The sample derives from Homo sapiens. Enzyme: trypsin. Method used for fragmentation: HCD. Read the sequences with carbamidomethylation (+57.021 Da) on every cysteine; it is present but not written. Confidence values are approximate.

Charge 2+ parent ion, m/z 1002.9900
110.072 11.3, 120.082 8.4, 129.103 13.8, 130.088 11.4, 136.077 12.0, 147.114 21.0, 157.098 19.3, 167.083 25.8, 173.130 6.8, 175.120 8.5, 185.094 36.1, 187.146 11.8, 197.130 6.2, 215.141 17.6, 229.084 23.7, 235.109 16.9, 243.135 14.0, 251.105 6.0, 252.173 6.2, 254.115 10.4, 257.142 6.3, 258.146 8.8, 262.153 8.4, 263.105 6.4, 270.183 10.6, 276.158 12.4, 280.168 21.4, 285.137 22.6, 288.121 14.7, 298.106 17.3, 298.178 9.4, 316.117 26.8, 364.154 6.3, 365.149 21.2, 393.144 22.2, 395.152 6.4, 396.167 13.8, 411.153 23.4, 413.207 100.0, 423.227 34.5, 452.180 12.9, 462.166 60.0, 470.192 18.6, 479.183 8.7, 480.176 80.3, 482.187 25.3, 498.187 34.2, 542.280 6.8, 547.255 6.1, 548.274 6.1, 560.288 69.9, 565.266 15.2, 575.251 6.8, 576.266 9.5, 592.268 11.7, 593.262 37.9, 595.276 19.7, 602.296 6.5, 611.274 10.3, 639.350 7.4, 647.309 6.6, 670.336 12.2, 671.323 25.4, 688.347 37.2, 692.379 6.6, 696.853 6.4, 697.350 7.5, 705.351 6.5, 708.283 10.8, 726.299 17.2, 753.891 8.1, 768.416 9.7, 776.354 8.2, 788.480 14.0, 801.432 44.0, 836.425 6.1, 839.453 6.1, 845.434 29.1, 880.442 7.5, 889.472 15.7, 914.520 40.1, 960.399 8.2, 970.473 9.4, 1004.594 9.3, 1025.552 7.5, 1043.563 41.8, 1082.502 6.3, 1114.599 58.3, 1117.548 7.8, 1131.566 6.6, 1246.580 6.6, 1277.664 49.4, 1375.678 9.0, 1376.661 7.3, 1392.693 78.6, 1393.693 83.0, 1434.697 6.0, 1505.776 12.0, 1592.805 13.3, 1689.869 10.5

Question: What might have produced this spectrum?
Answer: (+42.01)-ADSPSIDYAELLQHFEK (prob. 0.99)

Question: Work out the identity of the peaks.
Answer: y1 +K (147.114); y2 +E (276.158); y3 +F (423.227); y4 +H (560.288); y5 +Q (688.347); y6 +L (801.432); y7 +L (914.520); y8 +E (1043.563); y9 +A (1114.599); y10 +Y (1277.664); y11 +D (1392.693); y11++ (696.853); y12 +I (1505.776); y13 +S (1592.805); y14 +P (1689.869); y14++ (845.434); b2 +(+42.01)-AD (229.084); b3 +S (316.117); y1-H2O (129.103); y1-NH3 (130.088); y2-H2O (258.146); y4-H2O (542.280); y5-H2O (670.336); y5-NH3 (671.323); y8-H2O (1025.552); y14-H2O++ (836.425); y15-NH3++ (880.442); b3-H2O (298.106); b5-H2O (482.187); b6-H2O (595.276); a3 (288.121); int(SP-CO) (157.098); int(SP-H2O) (167.083); int(SP) (185.094); int(EL-CO) (215.141); int(YA) (235.109); int(EL) (243.135); int(HF-CO) (257.142); int(PSI-H2O) (280.168); int(HF) (285.137); int(PSI) (298.178); int(YAE) (364.154); int(PSID) (413.207); int(DYAE) (479.183); int(PSIDYA) (647.309); imm. H (110.072); imm. F (120.082); imm. Y (136.077); y11++ iso1 (697.350); y11 iso1 (1393.693)

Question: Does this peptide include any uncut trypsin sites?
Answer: No missed sites.

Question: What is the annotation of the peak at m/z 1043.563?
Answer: m/z 1043.563 is due to y8, that is, the last 8 residues (ELLQHFEK), charge 1+.

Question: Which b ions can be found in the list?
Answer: b2 and b3.